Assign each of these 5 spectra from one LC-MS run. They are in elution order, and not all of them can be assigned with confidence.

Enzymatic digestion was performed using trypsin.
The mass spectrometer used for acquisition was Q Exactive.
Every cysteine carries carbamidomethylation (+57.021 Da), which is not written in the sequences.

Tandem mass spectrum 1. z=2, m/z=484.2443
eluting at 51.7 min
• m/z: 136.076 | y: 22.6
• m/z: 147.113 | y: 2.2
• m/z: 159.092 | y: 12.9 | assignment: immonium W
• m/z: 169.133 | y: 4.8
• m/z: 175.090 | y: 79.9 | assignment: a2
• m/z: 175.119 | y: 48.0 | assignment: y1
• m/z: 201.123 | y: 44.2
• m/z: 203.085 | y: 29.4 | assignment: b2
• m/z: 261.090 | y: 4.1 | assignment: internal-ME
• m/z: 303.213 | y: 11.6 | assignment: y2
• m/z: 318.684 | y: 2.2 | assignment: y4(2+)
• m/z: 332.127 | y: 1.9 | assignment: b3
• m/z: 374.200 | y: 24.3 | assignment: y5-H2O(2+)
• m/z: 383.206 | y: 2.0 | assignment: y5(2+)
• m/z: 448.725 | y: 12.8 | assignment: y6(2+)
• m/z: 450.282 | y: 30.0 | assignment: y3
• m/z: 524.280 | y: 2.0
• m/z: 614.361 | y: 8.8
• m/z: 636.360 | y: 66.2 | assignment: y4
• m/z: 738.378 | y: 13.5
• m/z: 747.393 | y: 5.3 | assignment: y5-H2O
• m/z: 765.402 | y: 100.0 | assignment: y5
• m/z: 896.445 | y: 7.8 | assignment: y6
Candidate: AMEWFKR (near certain, 99%)
Formula: C45H66N12O10S
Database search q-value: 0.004
Precursor neutral mass: 966.474 Da

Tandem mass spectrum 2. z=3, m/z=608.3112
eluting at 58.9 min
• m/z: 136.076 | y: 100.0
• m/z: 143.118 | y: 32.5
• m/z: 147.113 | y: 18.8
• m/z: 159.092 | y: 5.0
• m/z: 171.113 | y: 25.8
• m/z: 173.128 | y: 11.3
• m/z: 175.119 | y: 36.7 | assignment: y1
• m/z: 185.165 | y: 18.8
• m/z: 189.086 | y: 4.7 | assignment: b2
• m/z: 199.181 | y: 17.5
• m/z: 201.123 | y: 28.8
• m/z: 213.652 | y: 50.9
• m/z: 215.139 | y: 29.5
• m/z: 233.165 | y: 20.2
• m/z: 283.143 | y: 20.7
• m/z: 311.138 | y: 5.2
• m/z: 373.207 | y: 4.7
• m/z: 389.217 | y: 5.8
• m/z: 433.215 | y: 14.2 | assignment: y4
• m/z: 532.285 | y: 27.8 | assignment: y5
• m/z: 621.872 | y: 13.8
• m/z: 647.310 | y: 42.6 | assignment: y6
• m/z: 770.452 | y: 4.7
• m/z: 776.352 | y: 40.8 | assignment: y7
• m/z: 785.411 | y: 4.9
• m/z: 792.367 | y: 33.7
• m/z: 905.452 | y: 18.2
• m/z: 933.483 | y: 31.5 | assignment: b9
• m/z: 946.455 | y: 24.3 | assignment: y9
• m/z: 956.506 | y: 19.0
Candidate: STSLRM(ox)LAGLEDVNSGR with an M+1 precursor (near certain, 99%)
Formula: C73H128N24O28S
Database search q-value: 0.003
Precursor neutral mass: 1821.912 Da (M+1 peak)

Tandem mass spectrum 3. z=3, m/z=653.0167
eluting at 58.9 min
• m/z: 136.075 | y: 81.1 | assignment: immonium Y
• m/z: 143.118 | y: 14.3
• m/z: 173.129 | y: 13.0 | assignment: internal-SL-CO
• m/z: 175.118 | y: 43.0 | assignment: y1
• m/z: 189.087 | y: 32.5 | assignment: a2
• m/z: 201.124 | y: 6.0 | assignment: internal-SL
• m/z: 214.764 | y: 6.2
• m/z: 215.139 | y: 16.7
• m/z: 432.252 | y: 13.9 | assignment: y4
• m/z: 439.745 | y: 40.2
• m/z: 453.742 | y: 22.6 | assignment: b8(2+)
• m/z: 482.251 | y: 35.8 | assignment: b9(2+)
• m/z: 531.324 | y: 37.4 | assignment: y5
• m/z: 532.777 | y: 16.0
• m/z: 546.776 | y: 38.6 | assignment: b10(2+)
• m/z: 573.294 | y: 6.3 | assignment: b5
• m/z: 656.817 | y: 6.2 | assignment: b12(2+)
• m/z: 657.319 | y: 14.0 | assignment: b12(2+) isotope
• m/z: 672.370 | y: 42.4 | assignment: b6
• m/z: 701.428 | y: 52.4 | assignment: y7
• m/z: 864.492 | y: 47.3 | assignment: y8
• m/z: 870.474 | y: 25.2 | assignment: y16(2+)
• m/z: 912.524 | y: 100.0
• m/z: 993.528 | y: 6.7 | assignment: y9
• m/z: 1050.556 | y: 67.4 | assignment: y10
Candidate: DTSLRVPHGEYGIVTGVR with an M+1 precursor (near certain, 99%)
Formula: C85H138N26O27
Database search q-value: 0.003
Precursor neutral mass: 1956.028 Da (M+1 peak)

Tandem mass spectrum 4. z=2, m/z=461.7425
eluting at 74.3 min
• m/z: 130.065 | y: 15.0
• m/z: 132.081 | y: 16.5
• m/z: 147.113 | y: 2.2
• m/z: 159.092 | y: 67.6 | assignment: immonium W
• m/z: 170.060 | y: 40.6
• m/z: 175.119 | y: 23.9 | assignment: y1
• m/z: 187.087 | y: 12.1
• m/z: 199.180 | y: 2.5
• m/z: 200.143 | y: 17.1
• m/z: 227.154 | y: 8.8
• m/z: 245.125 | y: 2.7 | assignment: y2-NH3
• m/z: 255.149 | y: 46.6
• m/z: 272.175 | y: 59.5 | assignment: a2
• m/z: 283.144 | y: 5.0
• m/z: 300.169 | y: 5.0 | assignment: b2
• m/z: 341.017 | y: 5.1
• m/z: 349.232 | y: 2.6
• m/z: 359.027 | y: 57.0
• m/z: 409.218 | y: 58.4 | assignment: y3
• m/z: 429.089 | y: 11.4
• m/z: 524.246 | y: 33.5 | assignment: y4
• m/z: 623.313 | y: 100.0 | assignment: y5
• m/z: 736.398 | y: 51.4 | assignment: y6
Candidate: WLVDFSR (near certain, 99%)
Formula: C44H63N11O11
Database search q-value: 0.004
Precursor neutral mass: 921.470 Da

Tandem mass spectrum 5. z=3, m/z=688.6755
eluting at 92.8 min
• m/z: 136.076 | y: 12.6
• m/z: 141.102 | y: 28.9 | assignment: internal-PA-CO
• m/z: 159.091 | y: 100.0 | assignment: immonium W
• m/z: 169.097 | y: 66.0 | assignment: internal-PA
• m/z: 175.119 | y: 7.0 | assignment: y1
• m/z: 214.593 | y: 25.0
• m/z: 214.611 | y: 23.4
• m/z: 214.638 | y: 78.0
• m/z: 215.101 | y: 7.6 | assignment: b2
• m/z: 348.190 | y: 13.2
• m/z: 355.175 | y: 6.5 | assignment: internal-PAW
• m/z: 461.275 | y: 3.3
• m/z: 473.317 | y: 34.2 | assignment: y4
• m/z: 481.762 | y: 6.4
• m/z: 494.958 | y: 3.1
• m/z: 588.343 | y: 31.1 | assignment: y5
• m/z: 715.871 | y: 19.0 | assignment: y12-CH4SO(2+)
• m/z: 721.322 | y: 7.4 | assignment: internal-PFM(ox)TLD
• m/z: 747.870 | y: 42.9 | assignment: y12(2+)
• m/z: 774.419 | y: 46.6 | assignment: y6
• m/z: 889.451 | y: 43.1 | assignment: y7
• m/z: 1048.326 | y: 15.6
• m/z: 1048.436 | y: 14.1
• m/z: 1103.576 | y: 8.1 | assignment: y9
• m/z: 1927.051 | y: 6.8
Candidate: VDPAWPFM(ox)TLDWDGKIR with an M+1 precursor (likely, 75%); VDPAWP(ox)FMTLDWDGKIR with an M+1 precursor (long shot, 20%)
Same sequence; the site is what is uncertain.
Precursor neutral mass: 2063.005 Da (M+1 peak)